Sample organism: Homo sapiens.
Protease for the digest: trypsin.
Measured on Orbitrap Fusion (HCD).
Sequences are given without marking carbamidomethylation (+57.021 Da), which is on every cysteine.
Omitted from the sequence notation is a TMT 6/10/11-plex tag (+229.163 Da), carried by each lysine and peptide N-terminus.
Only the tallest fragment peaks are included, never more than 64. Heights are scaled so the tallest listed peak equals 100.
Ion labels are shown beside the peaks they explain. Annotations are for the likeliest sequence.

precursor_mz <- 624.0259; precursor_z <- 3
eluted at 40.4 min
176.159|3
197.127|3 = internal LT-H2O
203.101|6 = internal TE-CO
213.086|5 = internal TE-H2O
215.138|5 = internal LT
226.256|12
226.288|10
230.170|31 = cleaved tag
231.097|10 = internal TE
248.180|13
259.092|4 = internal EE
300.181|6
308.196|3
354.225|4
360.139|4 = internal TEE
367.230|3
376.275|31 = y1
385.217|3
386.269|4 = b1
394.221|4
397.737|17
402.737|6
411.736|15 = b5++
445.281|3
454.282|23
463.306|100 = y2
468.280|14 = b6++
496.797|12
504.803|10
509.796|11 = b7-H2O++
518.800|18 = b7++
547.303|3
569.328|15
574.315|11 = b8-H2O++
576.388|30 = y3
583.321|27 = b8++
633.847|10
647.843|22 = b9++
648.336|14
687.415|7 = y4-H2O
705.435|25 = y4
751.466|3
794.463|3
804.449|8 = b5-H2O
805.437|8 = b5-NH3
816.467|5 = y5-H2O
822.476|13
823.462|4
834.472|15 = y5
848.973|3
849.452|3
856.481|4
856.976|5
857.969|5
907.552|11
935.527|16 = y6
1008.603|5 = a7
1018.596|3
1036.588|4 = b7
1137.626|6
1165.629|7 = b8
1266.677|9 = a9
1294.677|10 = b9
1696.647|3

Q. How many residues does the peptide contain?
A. Residues: 12.

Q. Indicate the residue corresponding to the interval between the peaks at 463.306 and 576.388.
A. With a residue mass of 113.084, leucine or isoleucine (L/I) matches the gap of 113.082.

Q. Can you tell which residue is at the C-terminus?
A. Lysine, symbol K.

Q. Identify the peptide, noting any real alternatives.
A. RYVSSLTEEISK [99%]

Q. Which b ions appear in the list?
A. b1, b5, b6, b7, b8 and b9.

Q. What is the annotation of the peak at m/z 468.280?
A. m/z 468.280 is identified as b6++, representing the first 6 residues (RYVSSL), charge 2+.

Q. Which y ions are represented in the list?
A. y1, y2, y3, y4, y5 and y6.

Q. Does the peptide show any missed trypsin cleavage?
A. 1, namely after R1.